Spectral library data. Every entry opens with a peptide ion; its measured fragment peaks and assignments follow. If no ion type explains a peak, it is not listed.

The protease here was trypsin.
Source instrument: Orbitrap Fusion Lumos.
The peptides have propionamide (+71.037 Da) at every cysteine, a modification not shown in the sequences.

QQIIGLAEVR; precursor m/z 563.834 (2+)
175.119;8 = y(1) | 239.114;23 = b(2)-H2O | 240.098;24 = b(2)-NH3 |
257.125;17 = b(2) | 274.188;21 = y(2) | 352.199;12 = b(3)-H2O |
353.184;25 = b(3)-NH3 | 370.210;7 = b(3) | 403.230;3 = y(3) |
465.282;5 = b(4)-H2O | 466.271;4 = b(4)-NH3 | 474.269;16 = y(4) |
490.804;2 = y(9)-H2O^2 | 523.290;4 = b(5)-NH3 | 554.829;58 = precursor-H2O^2 |
587.354;11 = y(5) | 644.375;100 = y(6) | 757.460;65 = y(7) |
835.466;5 = b(8)-H2O | 870.543;52 = y(8) | 981.570;3 = y(9)-NH3 |
998.599;3 = y(9)
ID confidence: 99%

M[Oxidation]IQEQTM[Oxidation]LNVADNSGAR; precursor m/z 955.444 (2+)
233.132;73 = a(2) | 261.128;34 = b(2) | 325.188;27 = b(3)-CH4SO |
389.187;73 = b(3) | 504.253;72 = y(5) | 518.226;41 = b(4) |
619.281;48 = y(6) | 690.318;100 = y(7) | 789.393;46 = y(8) |
903.426;83 = y(9) | 1016.504;53 = y(10) | 1099.547;46 = y(11)-CH4SO |
1200.595;62 = y(12)-CH4SO | 1264.588;58 = y(12) | 1328.662;45 = y(13)-CH4SO |
1457.701;50 = y(14)-CH4SO | 1521.713;46 = y(14)
ID confidence: 99%

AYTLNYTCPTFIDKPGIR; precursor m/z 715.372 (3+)
136.076;49 = Y immonium | 187.144;31 = internal TL-CO | 207.113;71 = a(2) |
215.138;12 = internal TL | 235.108;31 = b(2) | 276.101;13 = internal TC |
278.116;20 = internal NY | 318.146;31 = b(3)-H2O | 336.156;25 = b(3) |
442.277;30 = y(4) | 570.374;27 = y(5) | 572.331;55 = y(10)^2 |
659.354;27 = y(11)^2 | 685.396;22 = y(6) | 709.877;30 = y(12)^2 |
791.420;24 = y(13)^2 | 798.484;15 = y(7) | 848.438;17 = y(14)^2 |
1143.649;100 = y(10) | 1317.696;23 = y(11) | 1418.760;22 = y(12)
ID confidence: 99%